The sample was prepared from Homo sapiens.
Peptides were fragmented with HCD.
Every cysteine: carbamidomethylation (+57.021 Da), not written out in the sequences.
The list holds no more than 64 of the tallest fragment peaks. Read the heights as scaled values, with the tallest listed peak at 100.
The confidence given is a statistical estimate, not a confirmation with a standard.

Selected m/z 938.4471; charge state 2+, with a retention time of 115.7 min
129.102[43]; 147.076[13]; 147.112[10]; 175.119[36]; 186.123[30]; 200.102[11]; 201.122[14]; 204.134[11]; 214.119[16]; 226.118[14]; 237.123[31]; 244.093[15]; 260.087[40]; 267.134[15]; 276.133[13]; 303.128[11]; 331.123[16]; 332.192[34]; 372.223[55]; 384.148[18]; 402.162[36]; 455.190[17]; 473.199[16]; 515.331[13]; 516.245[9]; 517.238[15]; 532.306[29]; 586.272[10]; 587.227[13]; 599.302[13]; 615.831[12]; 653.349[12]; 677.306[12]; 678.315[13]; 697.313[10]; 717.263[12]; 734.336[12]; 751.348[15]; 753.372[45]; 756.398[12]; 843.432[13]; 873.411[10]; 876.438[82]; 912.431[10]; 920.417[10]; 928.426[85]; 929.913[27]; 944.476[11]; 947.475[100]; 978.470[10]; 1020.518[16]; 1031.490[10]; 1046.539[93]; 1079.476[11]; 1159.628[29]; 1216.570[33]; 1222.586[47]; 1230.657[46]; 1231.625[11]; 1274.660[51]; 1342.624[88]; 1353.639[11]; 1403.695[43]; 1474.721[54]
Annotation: 129.102 y(1)-H2O | 147.112 y(1) | 200.102 int GAA | 201.122 int SL | 214.119 int AAA | 244.093 int DGA | 260.087 b(3) | 303.128 a(4) | 331.123 b(4) | 332.192 y(3) | 384.148 b(5)-H2O | 402.162 b(5) | 455.190 b(6)-H2O | 473.199 b(6) | 532.306 y(5) | 717.263 b(8) | 876.438 y(8) | 947.475 y(9) | 1046.539 y(10) | 1159.628 y(11) | 1274.660 y(12) | 1403.695 y(13) | 1474.721 y(14)
Best match: SDGAAAEDIVASEQSLGQK (very high, 99%)
Modifications: none
Chemical formula: C76H126N22O33
Calculated monoisotopic mass: 1874.8858 Da
Mass error: -3.3 ppm
Share of listed intensity explained: 47%
Bond coverage: 12 of 18
Protein match: DNA replication licensing factor MCM4 (MCM4, P33991)
Species: Homo sapiens